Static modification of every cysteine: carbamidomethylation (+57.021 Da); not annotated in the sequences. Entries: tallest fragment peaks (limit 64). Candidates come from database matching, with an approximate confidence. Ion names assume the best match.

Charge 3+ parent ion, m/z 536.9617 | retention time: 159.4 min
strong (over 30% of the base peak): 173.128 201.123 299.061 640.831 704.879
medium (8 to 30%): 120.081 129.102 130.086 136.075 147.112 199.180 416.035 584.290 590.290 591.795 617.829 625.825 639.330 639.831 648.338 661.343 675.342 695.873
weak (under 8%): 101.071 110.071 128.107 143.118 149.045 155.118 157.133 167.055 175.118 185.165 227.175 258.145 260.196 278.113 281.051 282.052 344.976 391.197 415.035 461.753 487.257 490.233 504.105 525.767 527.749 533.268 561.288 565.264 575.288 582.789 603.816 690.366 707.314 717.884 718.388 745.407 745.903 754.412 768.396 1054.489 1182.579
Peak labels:
m/z 147.112: y1
m/z 260.196: y2
m/z 1182.579: y10
m/z 591.795: y10++
m/z 648.338: y11++
m/z 704.879: y12++
m/z 754.412: y13++
m/z 201.123: b2
m/z 129.102: y1-H2O
m/z 130.086: y1-NH3
m/z 582.789: y10-H2O++
m/z 639.330: y11-H2O++
m/z 695.873: y12-H2O++
m/z 745.407: y13-H2O++
m/z 745.903: y13-NH3++
m/z 707.314: b6-H2O
m/z 173.128: a2
m/z 199.180: internal II-CO
m/z 227.175: internal II
Best match: TVIIMELINNVALK, carrying a calcium ion in place of two protons (+37.947 Da) at an undetermined site (0.40); else something unlisted (0.60)

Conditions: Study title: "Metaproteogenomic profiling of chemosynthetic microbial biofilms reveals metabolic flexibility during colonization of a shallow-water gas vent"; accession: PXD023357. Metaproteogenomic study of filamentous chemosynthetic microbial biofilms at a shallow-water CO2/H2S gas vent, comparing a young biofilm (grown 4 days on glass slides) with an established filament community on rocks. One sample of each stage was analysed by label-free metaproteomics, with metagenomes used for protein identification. Sample conditions: organism: microbial mat metagenome (Epsilon- and Gammaproteobacteria); material: filamentous microbial biofilm; setting: shallow-water marine gas vent, about 3 m depth; extract: total protein, Laemmli buffer and urea, in-gel trypsin digest; method: label-free nanoLC-MS/MS, C18, Q Exactive HF, data-dependent acquisition. The digestion used trypsin.